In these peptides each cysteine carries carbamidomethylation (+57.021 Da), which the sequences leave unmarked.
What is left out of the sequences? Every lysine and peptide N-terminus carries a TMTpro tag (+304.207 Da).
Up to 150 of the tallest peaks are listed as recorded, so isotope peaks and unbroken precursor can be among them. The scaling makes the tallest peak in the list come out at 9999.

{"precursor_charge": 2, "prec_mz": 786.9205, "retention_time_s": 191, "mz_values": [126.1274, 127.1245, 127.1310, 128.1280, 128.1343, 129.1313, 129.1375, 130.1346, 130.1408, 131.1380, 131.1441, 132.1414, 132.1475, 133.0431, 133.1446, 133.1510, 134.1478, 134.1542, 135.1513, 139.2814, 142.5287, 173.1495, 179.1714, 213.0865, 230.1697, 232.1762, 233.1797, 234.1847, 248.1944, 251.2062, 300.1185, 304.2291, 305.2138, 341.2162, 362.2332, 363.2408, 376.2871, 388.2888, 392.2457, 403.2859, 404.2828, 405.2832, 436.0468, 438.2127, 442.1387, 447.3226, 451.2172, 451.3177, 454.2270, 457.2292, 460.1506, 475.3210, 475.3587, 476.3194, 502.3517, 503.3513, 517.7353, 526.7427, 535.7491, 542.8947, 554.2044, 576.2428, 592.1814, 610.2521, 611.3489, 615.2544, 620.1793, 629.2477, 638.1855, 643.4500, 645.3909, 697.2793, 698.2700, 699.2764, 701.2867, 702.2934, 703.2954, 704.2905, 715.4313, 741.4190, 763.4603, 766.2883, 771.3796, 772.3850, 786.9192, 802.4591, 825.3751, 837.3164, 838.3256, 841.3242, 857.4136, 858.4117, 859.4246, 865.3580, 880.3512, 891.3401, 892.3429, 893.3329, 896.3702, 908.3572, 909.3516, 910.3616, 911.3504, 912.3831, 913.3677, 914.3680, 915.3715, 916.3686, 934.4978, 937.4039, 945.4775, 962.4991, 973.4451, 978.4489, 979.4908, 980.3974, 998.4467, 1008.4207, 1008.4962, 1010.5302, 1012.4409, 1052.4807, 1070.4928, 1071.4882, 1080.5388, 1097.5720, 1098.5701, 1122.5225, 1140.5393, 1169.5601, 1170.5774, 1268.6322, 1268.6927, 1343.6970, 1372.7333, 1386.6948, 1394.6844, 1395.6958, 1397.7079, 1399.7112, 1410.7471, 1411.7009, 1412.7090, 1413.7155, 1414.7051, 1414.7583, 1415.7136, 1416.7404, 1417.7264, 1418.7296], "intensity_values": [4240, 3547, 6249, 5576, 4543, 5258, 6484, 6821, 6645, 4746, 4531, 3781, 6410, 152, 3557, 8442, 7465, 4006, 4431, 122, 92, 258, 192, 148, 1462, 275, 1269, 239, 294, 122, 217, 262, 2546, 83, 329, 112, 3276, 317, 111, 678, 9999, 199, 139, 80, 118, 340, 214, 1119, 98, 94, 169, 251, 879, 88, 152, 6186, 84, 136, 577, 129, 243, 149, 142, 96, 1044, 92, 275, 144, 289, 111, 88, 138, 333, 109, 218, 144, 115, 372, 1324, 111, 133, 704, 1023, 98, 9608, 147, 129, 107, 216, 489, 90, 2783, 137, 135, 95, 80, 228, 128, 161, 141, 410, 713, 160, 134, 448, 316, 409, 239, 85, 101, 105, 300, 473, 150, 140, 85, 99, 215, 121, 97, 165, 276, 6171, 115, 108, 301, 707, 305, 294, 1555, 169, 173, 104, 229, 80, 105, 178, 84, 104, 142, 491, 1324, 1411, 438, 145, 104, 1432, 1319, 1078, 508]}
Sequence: VVPDSCCK (confidence 0.99)
Elemental formula: C54[13C]14H115N13[15N]4O20S2
Monoisotopic mass: 1571.8297 Da
Share of listed intensity explained: 84%
Bonds covered: 7 of 7
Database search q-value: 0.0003
Organism: Homo sapiens
Precursor neutral mass: 1571.826 Da
Order not fixed by the main ion series: none
What each peak is: 126.1274 [reporter ion], 127.1245 [reporter ion], 127.1310 [reporter ion], 128.1280 [reporter ion], 128.1343 [reporter ion], 129.1313 [reporter ion], 129.1375 [reporter ion], 130.1346 [reporter ion], 130.1408 [reporter ion], 131.1380 [reporter ion], 131.1441 [reporter ion], 132.1414 [reporter ion], 132.1475 [reporter ion], 133.0431 [imm C(cam)], 133.1446 [reporter ion], 133.1510 [reporter ion], 134.1478 [reporter ion], 134.1542 [reporter ion], 135.1513 [reporter ion], 213.0865 [internal PD], 300.1185 [internal PDS], 305.2138 [cleaved tag], 376.2871 [a_1], 404.2828 [b_1], 405.2832 [b_1 M+1], 451.3177 [y_1], 460.1506 [internal PDSC], 475.3587 [a_2], 503.3513 [b_2], 526.7427 [y_6-H2O++], 535.7491 [y_6++], 611.3489 [y_2], 620.1793 [internal PDSCC], 715.4313 [b_4], 771.3796 [y_3], 772.3850 [y_3 M+1], 786.9192 [prec++], 802.4591 [b_5], 858.4117 [y_4], 934.4978 [a_6], 962.4991 [b_6], 973.4451 [y_5], 1052.4807 [y_6-H2O], 1070.4928 [y_6], 1071.4882 [y_6 M+1], 1122.5225 [b_7], 1169.5601 [y_7]

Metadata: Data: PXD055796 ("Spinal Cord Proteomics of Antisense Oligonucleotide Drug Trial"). The sample comes from Homo sapiens. Sample details: run type: fraction series; material: spinal cord tissue; extract: high-pH reversed-phase peptide fraction; fraction: 87. Peptides were produced with trypsin as the protease. For these measurements the instrument was Orbitrap Astral and fragmentation was done by HCD.